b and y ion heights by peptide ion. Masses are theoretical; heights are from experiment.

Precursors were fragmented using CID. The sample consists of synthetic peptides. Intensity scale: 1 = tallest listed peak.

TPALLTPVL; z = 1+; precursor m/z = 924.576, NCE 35
270.145[0.012] b3
328.223[0.078] y3
383.229[0.079] b4
429.271[0.150] y4
496.313[0.262] b5
542.355[0.025] y5
597.361[1.000] b6
655.439[0.035] y6
694.413[0.043] b7
726.476[0.021] y7
793.482[0.449] b8
823.529[0.011] y8

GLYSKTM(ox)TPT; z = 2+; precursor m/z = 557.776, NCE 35
171.113[0.034] b2
217.118[0.424] y2
275.155[0.001] b5^2
318.166[0.139] y3
334.176[0.097] b3
391.192[0.003] y7^2
399.197[0.003] b7^2
421.208[0.117] b4
465.201[0.072] y4
472.723[1.000] y8^2
529.265[0.086] y9^2
566.249[0.032] y5
650.351[0.037] b6
694.344[0.156] y6
781.376[0.386] y7
797.386[0.178] b7
898.434[0.710] b8
944.439[0.184] y8
995.487[0.037] b9

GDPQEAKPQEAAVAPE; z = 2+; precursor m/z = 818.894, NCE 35
245.113[0.248] y2
270.108[0.001] b3
316.150[0.187] y3
398.167[0.006] b4
412.201[0.001] b8^2
415.219[0.016] y4
486.256[0.011] y5
527.210[0.036] b5
540.751[0.001] b10^2
555.793[0.001] y11^2
557.293[0.008] y6
576.270[0.012] b11^2
598.247[0.132] b6
611.789[0.075] b12^2
661.323[0.210] b13^2
684.344[0.002] y13^2
686.336[0.005] y7
696.841[0.393] b14^2
726.342[0.073] b7
732.870[0.184] y14^2
745.368[0.053] b15^2
790.384[0.001] y15^2
823.394[0.003] b8
911.447[0.103] y9
951.453[0.012] b9
1039.542[0.048] y10
1080.496[0.027] b10
1110.579[0.033] y11
1151.533[0.047] b11
1222.570[0.075] b12
1239.622[0.009] y12
1321.638[0.519] b13
1367.680[0.001] y13
1392.675[1.000] b14

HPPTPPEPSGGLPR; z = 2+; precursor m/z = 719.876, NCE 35
235.119[0.043] b2
272.172[0.002] y2
332.172[0.001] b3
342.195[0.006] y7^2
378.687[0.001] b7^2
385.256[0.002] y3
427.214[0.001] b8^2
433.219[0.011] b4
442.277[0.003] y4
455.243[0.004] y9^2
499.241[0.004] b10^2
499.299[0.004] y5
503.769[0.044] y10^2
530.272[0.002] b5
554.293[0.010] y11^2
584.293[0.002] b12^2
586.331[0.005] y6
602.820[0.010] y12^2
627.325[0.002] b6
651.346[1.000] y13^2
683.383[0.055] y7
756.367[0.016] b7
812.426[0.002] y8
853.420[0.001] b8
909.479[0.009] y9
940.452[0.001] b9
997.474[0.001] b10
1006.532[0.068] y10
1054.495[0.001] b11
1107.579[0.053] y11
1167.579[0.006] b12
1204.632[0.121] y12
1264.632[0.002] b13
1301.685[0.008] y13

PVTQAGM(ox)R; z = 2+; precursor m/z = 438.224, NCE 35
175.119[0.036] y1
197.128[0.230] b2
289.639[0.006] y5^2
298.176[0.090] b3
322.154[0.020] y2
340.163[0.075] y6^2
379.176[0.161] y3
389.697[0.035] y7^2
426.235[0.155] b4
450.213[0.147] y4
497.272[0.071] b5
578.271[0.139] y5
679.319[1.000] y6
701.329[0.021] b7
778.388[0.069] y7

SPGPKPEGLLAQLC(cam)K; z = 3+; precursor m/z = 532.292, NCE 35
154.075[0.001] y2^2
185.092[0.104] b2
210.617[0.001] y3^2
234.134[0.008] b5^2
242.114[0.029] b3
307.143[0.080] y2
339.166[0.035] b4
347.182[0.023] b7^2
366.707[0.040] y6^2
375.693[0.092] b8^2
420.228[0.329] y3
423.249[0.325] y7^2
432.235[0.649] b9^2
451.760[0.064] y8^2
467.261[0.174] b5
488.777[1.000] b10^2
516.281[0.091] y9^2
524.295[0.423] b11^2
548.286[0.039] y4
564.314[0.019] b6
564.808[0.019] y10^2
588.325[0.305] b12^2
619.323[0.047] y5
628.855[0.036] y11^2
644.867[0.155] b13^2
677.382[0.267] y12^2
693.357[0.057] b7
724.882[0.224] b14^2
732.407[0.065] y6
750.378[0.133] b8
845.491[0.079] y7
863.462[0.319] b9
976.546[0.037] b10
1031.555[0.001] y9
1047.583[0.003] b11
1128.608[0.010] y10

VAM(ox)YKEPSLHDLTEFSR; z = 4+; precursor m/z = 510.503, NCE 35
171.113[0.066] b2
175.119[0.023] y1
205.113[0.032] y3^2
262.151[0.078] y2
269.635[0.010] y4^2
318.148[0.050] b3
320.158[0.032] y5^2
335.498[0.007] y8^3
369.678[0.127] b6^2
376.701[0.009] y6^2
391.530[0.028] b10^3
402.203[0.011] y10^3
409.219[0.321] y3
418.205[0.027] b7^2
429.873[0.209] b11^3
461.721[0.611] b8^2
467.567[0.233] b12^3
481.212[0.043] b4
501.250[0.408] b13^3
502.743[0.202] y8^2
518.263[0.012] b9^2
520.267[0.021] y13^3
538.262[0.264] y4
544.264[0.071] b14^3
559.285[0.025] y9^2
574.621[0.185] y14^3
586.792[0.070] b10^2
593.287[0.006] b15^3
602.801[0.071] y10^2
609.307[0.039] b5
622.298[0.045] b16^3
623.633[1.000] y15^3
639.310[0.211] y5
644.306[0.166] b11^2
647.312[0.761] y16^3
651.328[0.509] y11^2
700.848[0.123] b12^2
715.849[0.028] y12^2
738.349[0.074] b6
751.371[0.079] b13^2
752.394[0.077] y6
779.897[0.014] y13^2
815.893[0.098] b14^2
835.402[0.006] b7
861.428[0.008] y14^2
867.421[0.035] y7
889.427[0.007] b15^2
922.434[0.045] b8
1004.480[0.005] y8
1035.518[0.005] b9
1172.577[0.002] b10

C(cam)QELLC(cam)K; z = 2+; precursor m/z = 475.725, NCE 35
147.113[0.068] y1
267.159[0.001] y4^2
289.096[0.356] b2
307.143[0.482] y2
395.710[0.009] y6^2
418.139[0.212] b3
420.228[0.465] y3
531.223[0.158] b4
533.312[0.363] y4
644.307[0.188] b5
662.354[1.000] y5
790.413[0.042] y6
804.338[0.130] b6

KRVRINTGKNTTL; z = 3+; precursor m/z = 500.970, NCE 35
143.105[0.001] b2^2
233.150[0.094] y2
270.690[0.021] b4^2
285.203[0.012] b2
288.671[0.002] y5^2
317.182[0.005] y6^2
327.232[0.009] b5^2
334.197[0.008] y3
367.706[0.010] y7^2
384.254[0.115] b6^2
384.272[0.115] b3
448.240[0.395] y4
463.288[1.000] b8^2
527.336[0.390] b9^2
540.373[0.032] b4
559.320[0.010] y10^2
576.335[0.139] y5
584.357[0.227] b10^2
608.854[0.058] y11^2
633.357[0.028] y6
634.881[0.144] b11^2
653.457[0.004] b5
685.405[0.108] b12^2
686.905[0.074] y12^2
734.404[0.009] y7
767.500[0.002] b6
848.447[0.004] y8
868.548[0.003] b7
925.569[0.003] b8
961.531[0.003] y9
1053.664[0.001] b9
1117.632[0.001] y10
1216.701[0.001] y11